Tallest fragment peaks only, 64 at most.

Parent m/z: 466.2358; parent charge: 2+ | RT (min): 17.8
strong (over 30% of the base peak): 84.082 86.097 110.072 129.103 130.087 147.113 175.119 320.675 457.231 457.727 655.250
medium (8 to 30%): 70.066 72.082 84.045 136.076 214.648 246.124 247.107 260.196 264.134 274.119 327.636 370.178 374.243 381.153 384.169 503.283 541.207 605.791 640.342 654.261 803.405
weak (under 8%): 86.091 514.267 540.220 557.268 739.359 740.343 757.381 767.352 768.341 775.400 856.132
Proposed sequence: QYHENIK
Match confidence: high, 99%
Modified residues: none
Monoisotopic mass: 930.4559 Da
Precursor mass error: +1.2 ppm
Share of listed intensity explained: 81%
Backbone bonds with an ion: 6 of 6
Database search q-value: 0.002
Taxon: Mus musculus
Precursor neutral mass: 930.457 Da
Residues the ladder does not order: none
Assigned peaks: 147.113 [y1], 260.196 [y2], 374.243 [y3], 503.283 [y4], 640.342 [y5], 320.675 [y5++], 803.405 [y6], 129.103 [y1-H2O], 130.087 [y1-NH3], 274.119 [b2-H2O], 540.220 [b4-H2O], 541.207 [b4-NH3], 654.261 [b5-H2O], 655.250 [b5-NH3], 327.636 [b5-H2O++], 767.352 [b6-H2O], 264.134 [a2], 457.231 [p-H2O++], 457.727 [p-NH3++], 381.153 [internal HEN], 84.045 [imm(E-H2O)], 84.082 [imm(K-NH3)], 86.097 [imm(L/I)], 110.072 [imm(H)], 136.076 [imm(Y)]

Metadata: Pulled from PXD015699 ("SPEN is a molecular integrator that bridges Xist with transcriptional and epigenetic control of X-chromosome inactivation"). The sample comes from Mus musculus. Sample details: material: nuclear extract; extract: GFP-trap immunoprecipitate. Digestion protease: trypsin. Mass spectrometer: Q Exactive HF-X. Fragmentation method: HCD.